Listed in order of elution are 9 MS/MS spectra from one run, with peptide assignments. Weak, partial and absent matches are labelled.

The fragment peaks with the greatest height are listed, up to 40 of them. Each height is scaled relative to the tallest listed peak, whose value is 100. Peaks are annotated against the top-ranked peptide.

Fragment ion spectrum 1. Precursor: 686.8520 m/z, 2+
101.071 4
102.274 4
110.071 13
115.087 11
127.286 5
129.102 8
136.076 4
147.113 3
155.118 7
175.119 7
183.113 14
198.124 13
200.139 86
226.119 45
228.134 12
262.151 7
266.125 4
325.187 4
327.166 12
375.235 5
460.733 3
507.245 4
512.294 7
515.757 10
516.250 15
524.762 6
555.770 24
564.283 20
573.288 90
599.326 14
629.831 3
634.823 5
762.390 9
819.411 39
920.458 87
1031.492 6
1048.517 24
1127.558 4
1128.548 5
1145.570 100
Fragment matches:
* 175.119 = y1 +R
* 262.151 = y2 +S
* 375.235 = y3 +L
* 512.294 = y4 +H
* 599.326 = y5 +S
* 762.390 = y6 +Y
* 819.411 = y7 +G
* 920.458 = y8 +T
* 460.733 = y8^2
* 1048.517 = y9 +Q
* 524.762 = y9^2
* 1145.570 = y10 +P
* 573.288 = y10^2
* 629.831 = y11^2 +L
* 228.134 = b2 +NL
* 325.187 = b3 +P
* 1031.492 = y9-NH3
* 515.757 = y9-H2O^2
* 516.250 = y9-NH3^2
* 1127.558 = y10-H2O
* 1128.548 = y10-NH3
* 564.283 = y10-H2O^2
* 200.139 = a2
* 198.124 = internal PQ-CO
* 226.119 = internal PQ
* 327.166 = internal PQT
* 101.071 = Imm-Q
* 110.071 = Imm-H
* 136.076 = Imm-Y
First choice: NLPQTGYSHLSR
Certainty: high, 99%
Formula: C59H93N19O19
Calculated monoisotopic mass: 1371.6895 Da
Bond coverage: 11 of 11
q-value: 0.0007
Observed mass: 1371.689 Da
Specificity: one end was not made by the enzyme

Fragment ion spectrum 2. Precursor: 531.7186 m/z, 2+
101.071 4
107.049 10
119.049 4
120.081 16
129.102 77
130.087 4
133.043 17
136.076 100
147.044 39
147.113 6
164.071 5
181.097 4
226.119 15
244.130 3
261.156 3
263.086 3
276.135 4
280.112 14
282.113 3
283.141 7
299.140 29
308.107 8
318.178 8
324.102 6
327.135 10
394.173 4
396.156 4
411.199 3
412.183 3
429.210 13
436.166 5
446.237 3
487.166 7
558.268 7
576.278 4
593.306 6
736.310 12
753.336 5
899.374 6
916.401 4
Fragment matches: none
First choice: unassigned
Observed mass: 1061.423 Da

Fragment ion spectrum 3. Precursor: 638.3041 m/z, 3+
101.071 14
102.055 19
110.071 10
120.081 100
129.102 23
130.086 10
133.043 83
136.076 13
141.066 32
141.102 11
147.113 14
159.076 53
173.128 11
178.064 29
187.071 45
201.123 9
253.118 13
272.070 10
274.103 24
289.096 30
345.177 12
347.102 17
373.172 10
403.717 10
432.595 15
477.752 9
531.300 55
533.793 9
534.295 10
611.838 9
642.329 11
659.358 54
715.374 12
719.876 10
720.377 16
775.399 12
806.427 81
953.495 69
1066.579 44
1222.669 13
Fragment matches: none
First choice: unidentified
Observed mass: 1911.890 Da

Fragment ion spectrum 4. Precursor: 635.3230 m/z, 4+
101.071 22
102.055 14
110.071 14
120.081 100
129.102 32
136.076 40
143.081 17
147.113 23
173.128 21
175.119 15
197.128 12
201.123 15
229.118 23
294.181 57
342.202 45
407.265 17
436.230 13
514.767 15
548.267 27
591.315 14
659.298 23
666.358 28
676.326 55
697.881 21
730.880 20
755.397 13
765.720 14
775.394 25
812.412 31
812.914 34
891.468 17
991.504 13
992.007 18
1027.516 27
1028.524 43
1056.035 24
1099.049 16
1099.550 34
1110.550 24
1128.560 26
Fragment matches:
* 147.113 = y1 +K
* 1056.035 = y20^2
* 1099.550 = y21^2 +S
* 129.102 = y1-H2O
* 891.468 = y17-NH3^2
* 101.071 = Imm-Q
* 136.076 = Imm-Y
First choice: GSPVSSPQNSPGTQRANARAPAPYK
Certainty: very low, 30%
Observed mass: 2537.263 Da

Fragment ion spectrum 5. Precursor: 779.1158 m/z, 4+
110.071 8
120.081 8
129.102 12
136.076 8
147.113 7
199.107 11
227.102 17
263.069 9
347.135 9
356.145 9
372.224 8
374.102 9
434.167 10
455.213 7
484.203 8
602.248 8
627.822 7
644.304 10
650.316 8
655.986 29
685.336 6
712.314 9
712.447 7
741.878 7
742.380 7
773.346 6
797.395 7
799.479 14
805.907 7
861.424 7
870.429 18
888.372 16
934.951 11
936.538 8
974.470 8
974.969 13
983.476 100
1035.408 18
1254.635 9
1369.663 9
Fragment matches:
* 147.113 = y1 +K
* 372.224 = y3 +PQ
* 712.447 = y6 +ALR
* 799.479 = y7 +S
* 936.538 = y8 +H
* 1254.635 = y11 +SAC[Carbamidomethyl]
* 627.822 = y11^2
* 1369.663 = y12 +D
* 685.336 = y12^2
* 741.878 = y13^2 +L
* 805.907 = y14^2 +Q
* 870.429 = y15^2 +E
* 934.951 = y16^2 +E
* 983.476 = y17^2 +P
* 655.986 = y17^3
* 347.135 = b2 +W[Dioxidation]Q
* 434.167 = b3 +S
* 644.304 = b5 +PL
* 773.346 = b6 +E
* 888.372 = b7 +D
* 1035.408 = b8 +M[Oxidation]
* 129.102 = y1-H2O
* 797.395 = y14-NH3^2
* 861.424 = y15-H2O^2
* 974.470 = y17-H2O^2
* 974.969 = y17-NH3^2
* 199.107 = internal PE-CO
* 227.102 = internal PE
* 263.069 = internal DM[Oxidation]
* 356.145 = internal PEE
* 455.213 = internal PLED
* 484.203 = internal PEEQ
* 602.248 = internal PLEDM[Oxidation]
* 712.314 = internal PEEQLD
* 110.071 = Imm-H
* 742.380 = y13^2 isotope
First choice: W[Dioxidation]QSPLEDM[Oxidation]IPEEQLDSAC[Carbamidomethyl]HSALRPQK
Certainty: fairly high, 85%
Formula: C131H205N37O47S2
Calculated monoisotopic mass: 3112.4230 Da
Bond coverage: 18 of 25
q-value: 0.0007
Source protein: Dipeptidase 2 (Dpep2, Q8C255)
Organism: Mus musculus
Observed mass: 3112.434 Da

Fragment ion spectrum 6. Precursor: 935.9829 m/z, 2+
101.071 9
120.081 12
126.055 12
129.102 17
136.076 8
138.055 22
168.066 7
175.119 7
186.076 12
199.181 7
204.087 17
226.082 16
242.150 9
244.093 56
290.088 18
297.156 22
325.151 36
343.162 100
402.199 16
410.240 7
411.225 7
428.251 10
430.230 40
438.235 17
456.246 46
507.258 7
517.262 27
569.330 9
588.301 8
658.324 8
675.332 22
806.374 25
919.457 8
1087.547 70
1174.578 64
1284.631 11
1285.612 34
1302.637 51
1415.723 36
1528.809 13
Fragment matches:
* 430.230 = y4
* 517.262 = y5 +S
* 588.301 = y6 +A
* 675.332 = y7 +S
* 806.374 = y8 +M
* 919.457 = y9 +I
* 1087.547 = y11 +PA
* 1174.578 = y12 +S
* 1302.637 = y13 +Q
* 1415.723 = y14 +L
* 1528.809 = y15 +L
* 244.093 = b2 +EN
* 343.162 = b3 +V
* 456.246 = b4 +L
* 569.330 = b5 +L
* 129.102 = y1-H2O
* 1284.631 = y13-H2O
* 1285.612 = y13-NH3
* 226.082 = b2-H2O
* 325.151 = b3-H2O
* 438.235 = b4-H2O
* 428.251 = a4
* 242.150 = internal LQ
* 101.071 = Imm-Q
First choice: ENVLLQSPAIMSASPGEK
Certainty: medium, 75%
Observed mass: 1869.951 Da

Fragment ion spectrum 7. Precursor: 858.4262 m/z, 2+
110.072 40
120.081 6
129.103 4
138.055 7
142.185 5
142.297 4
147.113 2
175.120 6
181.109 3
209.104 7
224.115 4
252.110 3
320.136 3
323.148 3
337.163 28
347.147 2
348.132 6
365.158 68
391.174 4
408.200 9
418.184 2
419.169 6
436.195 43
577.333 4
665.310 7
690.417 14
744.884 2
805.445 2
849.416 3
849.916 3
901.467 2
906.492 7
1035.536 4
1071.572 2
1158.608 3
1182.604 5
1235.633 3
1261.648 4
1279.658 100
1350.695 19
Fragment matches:
* 147.113 = y1 +K
* 901.467 = y8
* 1071.572 = y10 +GI
* 1158.608 = y11 +S
* 129.103 = y1-H2O
* 849.416 = precursor-H2O^2
* 849.916 = precursor-NH3^2
First choice: NSGADLSGITEENAPLK
Certainty: medium, 65%
Observed mass: 1714.838 Da

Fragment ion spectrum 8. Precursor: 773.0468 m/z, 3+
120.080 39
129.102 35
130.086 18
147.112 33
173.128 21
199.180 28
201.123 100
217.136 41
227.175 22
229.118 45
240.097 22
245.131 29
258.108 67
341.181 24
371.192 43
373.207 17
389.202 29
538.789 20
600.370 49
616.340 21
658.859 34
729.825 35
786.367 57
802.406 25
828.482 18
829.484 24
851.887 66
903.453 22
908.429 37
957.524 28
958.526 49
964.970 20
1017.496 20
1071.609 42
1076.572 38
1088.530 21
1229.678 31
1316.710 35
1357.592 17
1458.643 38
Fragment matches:
* 147.112 = y1 +K
* 373.207 = y3 +PE
* 616.340 = y5 +SR
* 802.406 = y7 +GE
* 903.453 = y8 +T
* 1017.496 = y9 +N
* 1088.530 = y10 +A
* 1357.592 = y13 +D[Dehydrated]GD
* 1458.643 = y14 +T
* 729.825 = y14^2
* 786.367 = y15^2 +L
* 851.887 = y16^2 +M
* 908.429 = y17^2 +I
* 964.970 = y18^2 +I
* 389.202 = b4
* 129.102 = y1-H2O
* 130.086 = y1-NH3
* 258.108 = b3-H2O
* 371.192 = b4-H2O
* 173.128 = internal SI-CO
* 199.180 = internal II-CO
* 201.123 = internal SI
* 217.136 = internal IM-CO
* 227.175 = internal II
* 245.131 = internal IM
First choice: STSIIIMLTD[Dehydrated]GDANTGESRPEK
Certainty: low, 45%
Alternatives: STSIIIMLTDGD[Dehydrated]ANTGESRPEK (low, 45%)
Same sequence; the site is what is uncertain.
Source protein: Inter-alpha-trypsin inhibitor heavy chain H3 (Itih3, Q61704)
Organism: Mus musculus
Observed mass: 2316.119 Da

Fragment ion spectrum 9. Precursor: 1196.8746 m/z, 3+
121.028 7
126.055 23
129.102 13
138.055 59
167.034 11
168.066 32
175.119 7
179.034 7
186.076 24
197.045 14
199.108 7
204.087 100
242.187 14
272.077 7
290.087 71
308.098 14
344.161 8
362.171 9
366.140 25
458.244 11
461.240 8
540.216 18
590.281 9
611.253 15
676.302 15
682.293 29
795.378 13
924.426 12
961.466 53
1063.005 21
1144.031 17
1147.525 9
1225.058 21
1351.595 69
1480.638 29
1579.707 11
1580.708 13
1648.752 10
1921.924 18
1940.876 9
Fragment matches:
* 175.119 = y1 +R
* 924.426 = y7
* 1351.595 = y11
* 676.302 = y11^2
* 1480.638 = y12 +E
* 1579.707 = y13 +V
* 1940.876 = y16 +PTY
* 242.187 = b2 +KL
* 540.216 = b4 +C[Trioxidation]M[Oxidation]
* 611.253 = b5 +A
* 682.293 = b6 +A
* 795.378 = b7 +L
* 1147.525 = b10 +SHQ
* 1648.752 = b14
* 344.161 = internal PTY-H2O
* 362.171 = internal PTY
* 461.240 = internal PTYV
* 590.281 = internal PTYVE
* 1580.708 = y13 isotope
First choice: KLC[Trioxidation]M[Oxidation]AALSHQPQEFPTYVEPTNDEIC[Carbamidomethyl]EAFR
Certainty: low, 40%
Observed mass: 3587.602 Da

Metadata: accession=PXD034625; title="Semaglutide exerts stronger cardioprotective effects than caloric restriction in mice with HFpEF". Sample: Mus musculus. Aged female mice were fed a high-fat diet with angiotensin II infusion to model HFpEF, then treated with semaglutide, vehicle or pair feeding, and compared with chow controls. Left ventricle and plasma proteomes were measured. Experimental condition: material: blood plasma. Cleavage enzyme: trypsin. Method used for fragmentation: HCD.